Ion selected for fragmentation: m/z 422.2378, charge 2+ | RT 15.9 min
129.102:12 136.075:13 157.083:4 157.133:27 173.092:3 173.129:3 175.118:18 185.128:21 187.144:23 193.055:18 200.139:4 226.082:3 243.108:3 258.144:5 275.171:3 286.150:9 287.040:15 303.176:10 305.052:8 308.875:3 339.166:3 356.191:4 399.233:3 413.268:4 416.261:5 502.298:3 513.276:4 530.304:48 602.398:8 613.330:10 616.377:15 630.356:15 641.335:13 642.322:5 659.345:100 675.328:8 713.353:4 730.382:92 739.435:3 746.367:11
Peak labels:
y1	175.118
y2	303.176
y3	416.261
y4	530.304
y5	659.345
y6	730.382
b2	185.128
y2-NH3	286.150
y3-NH3	399.233
y4-NH3	513.276
y5-H2O	641.335
y5-NH3	642.322
y6-NH3	713.353
a2	157.133
int. NLQ	356.191
Hits:
1) LAENLQR (confident)
Precursor error: +0.0 ppm
Bond coverage: 6 of 6
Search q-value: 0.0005
Source protein: Uncharacterized protein (SS50377_11063, V6LWY5)
Species: Spironucleus salmonicida

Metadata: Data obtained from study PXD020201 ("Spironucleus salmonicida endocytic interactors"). The sample was taken from Spironucleus salmonicida. Experimental condition: extract: native anti-HA co-immunoprecipitation eluate. The proteins underwent trypsin digestion. Analysis was carried out on Orbitrap Fusion Lumos.